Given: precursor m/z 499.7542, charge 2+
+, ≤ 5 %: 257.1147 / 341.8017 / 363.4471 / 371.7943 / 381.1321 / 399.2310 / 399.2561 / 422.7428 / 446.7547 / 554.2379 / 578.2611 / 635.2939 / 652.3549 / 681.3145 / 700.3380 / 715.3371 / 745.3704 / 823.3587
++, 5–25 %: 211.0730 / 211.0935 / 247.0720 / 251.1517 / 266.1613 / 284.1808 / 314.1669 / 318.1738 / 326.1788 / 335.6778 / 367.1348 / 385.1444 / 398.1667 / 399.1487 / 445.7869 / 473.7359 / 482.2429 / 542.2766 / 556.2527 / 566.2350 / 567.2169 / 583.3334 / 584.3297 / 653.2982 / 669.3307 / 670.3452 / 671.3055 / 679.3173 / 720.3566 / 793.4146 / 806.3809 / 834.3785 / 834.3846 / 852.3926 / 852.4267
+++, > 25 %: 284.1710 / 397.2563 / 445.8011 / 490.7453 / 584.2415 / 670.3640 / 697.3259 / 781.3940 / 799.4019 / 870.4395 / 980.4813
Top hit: QAESWLHK 99%
Modifications: none; Calculated monoisotopic mass: 997.4981 Da; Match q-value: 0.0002; Protein: Elongation factor Ts, mitochondrial (TSFM, P43896); Position in protein: 90-97; Precursor neutral mass: 997.494 Da; Residues the ladder does not order: none
Labelled peaks: y6 799.4019, prec-H2O^2 490.7453, y7 870.4395, y6-H2O 781.3940, b6-H2O 697.3259, b5-H2O 584.2415, y5 670.3640, y3 397.2563, y2 284.1710, y4 583.3334, b4-NH3 399.1487, b7 852.3926, y2-H2O 266.1613, b4-H2O 398.1667, y7-H2O 852.4267, b7-H2O 834.3846, y5-H2O 652.3549, b6 715.3371

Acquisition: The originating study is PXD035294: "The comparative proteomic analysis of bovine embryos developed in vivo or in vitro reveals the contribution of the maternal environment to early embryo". The specimen is from Bos taurus. Proteins were proteolysed with trypsin. Note that the instrument was timsTOF.